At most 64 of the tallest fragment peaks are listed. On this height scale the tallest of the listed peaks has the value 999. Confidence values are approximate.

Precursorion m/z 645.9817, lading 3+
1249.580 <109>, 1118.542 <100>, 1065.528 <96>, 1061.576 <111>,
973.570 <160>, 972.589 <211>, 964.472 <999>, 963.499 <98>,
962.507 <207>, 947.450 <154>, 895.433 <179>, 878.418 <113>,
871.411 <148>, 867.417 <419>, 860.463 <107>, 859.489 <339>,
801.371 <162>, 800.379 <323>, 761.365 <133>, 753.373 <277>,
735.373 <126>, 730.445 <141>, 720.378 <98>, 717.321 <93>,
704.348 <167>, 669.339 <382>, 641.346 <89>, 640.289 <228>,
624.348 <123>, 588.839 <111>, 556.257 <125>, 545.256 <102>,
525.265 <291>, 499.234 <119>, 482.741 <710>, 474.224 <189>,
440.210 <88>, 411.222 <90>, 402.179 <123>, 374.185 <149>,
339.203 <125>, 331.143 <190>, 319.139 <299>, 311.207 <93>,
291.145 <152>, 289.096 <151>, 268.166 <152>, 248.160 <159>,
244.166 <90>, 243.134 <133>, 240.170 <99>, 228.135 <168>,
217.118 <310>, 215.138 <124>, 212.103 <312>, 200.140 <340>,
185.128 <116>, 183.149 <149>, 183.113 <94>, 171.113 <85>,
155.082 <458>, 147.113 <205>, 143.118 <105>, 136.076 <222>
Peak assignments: 136.076 [immonium Y] | 143.118 [internal GI-CO] | 147.113 [y1] | 155.082 [b2] | 171.113 [internal GI] | 185.128 [internal IA] | 200.140 [internal NL-CO] | 212.103 [internal PN] | 228.135 [internal NL] | 240.170 [a3] | 248.160 [y2] | 268.166 [b3] | 289.096 [internal AC[Carbamidomethyl]G] | 311.207 [a4] | 331.143 [internal C[Carbamidomethyl]GI] | 339.203 [b4] | 402.179 [internal IAC[Carbamidomethyl]G] | 411.222 [y3] | 474.224 [y8-NH3 2+] | 482.741 [y8 2+] | 499.234 [b5] | 525.265 [y4] | 556.257 [b6] | 640.289 [y5] | 641.346 [a7] | 669.339 [b7] | 717.321 [internal PNLDNY] | 735.373 [y6-H2O] | 753.373 [y6] | 800.379 [b8] | 867.417 [y7] | 871.411 [b9] | 947.450 [y8-NH3] | 964.472 [y8] | 1065.528 [y9] | 1118.542 [y10-H2O] | 1249.580 [y11-H2O]
Assignment: GPIAC[Carbamidomethyl]GIMATPNLDNYTK
Posterior probability: 99%
Mods: carbamidomethylation on C5
Molecular formula: C83H134N22O27S2
Monoisotopic mass: 1934.9230 Da
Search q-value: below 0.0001
Source protein: cathepsin X (NEMVEDRAFT_v1g117697, A7SGN5)
Location: 159-176
Taxon: Nematostella vectensis
Observed mass: 1934.923 Da
Residues the ladder does not order: G1-P2

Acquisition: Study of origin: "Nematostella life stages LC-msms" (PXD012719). Sampled organism(s): Nematostella vectensis. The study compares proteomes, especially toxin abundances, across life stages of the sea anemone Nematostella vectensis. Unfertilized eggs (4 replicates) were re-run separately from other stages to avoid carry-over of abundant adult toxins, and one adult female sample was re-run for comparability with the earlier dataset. The protease here was trypsin. The instrument in this experiment was Q Exactive; ions were fragmented by HCD.